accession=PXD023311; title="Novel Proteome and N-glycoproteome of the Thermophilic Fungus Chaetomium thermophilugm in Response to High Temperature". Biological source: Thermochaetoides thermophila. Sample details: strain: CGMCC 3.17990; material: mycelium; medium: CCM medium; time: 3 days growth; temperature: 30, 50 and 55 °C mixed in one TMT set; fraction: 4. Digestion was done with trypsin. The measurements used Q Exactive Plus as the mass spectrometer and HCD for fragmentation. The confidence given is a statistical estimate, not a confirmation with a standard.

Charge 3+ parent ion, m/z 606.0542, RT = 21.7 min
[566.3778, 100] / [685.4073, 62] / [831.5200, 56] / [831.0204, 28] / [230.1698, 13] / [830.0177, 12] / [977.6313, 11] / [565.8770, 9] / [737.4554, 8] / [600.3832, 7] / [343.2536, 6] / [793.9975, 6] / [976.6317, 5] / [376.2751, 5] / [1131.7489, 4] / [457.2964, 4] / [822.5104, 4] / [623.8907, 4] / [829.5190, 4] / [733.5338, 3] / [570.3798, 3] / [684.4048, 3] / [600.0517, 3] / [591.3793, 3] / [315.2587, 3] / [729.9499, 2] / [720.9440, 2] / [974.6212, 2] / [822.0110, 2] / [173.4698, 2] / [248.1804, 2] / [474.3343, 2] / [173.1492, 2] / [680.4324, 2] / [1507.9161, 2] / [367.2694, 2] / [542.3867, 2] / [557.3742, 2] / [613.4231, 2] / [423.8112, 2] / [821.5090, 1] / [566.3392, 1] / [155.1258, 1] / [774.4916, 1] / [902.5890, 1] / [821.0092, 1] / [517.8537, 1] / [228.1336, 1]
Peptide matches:
  [+229.1629]-LNLDPSTIK[+229.1629]K[+229.1629] (0.99)
Modifications: a TMT 6/10/11-plex tag on the N-terminus, a TMT 6/10/11-plex tag on K9 and a TMT 6/10/11-plex tag on K10; Backbone bonds with an ion: 9 of 9; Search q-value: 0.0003; Protein match: NAD-specific glutamate dehydrogenase (CTHT_0027020, G0S6V6); Position in protein: 760-769; Measured neutral mass: 1815.141 Da; Residues whose order the peaks leave open: none
Fragment annotation: 228.1336 -> int(NL), 230.1698 -> cleaved tag, 315.2587 -> a1, 343.2536 -> b1, 367.2694 -> y2++, 376.2751 -> y1, 423.8112 -> y3++, 457.2964 -> b2, 474.3343 -> y4++, 517.8537 -> y5++, 542.3867 -> a3, 557.3742 -> y6-H2O++, 566.3778 -> y6++, 570.3798 -> b3, 600.0517 -> precursor-H2O+++, 600.3832 -> precursor-NH3+++, 623.8907 -> y7++, 680.4324 -> y8++, 685.4073 -> b4, 720.9440 -> b9++, 733.5338 -> y2, 737.4554 -> y9++, 1131.7489 -> y6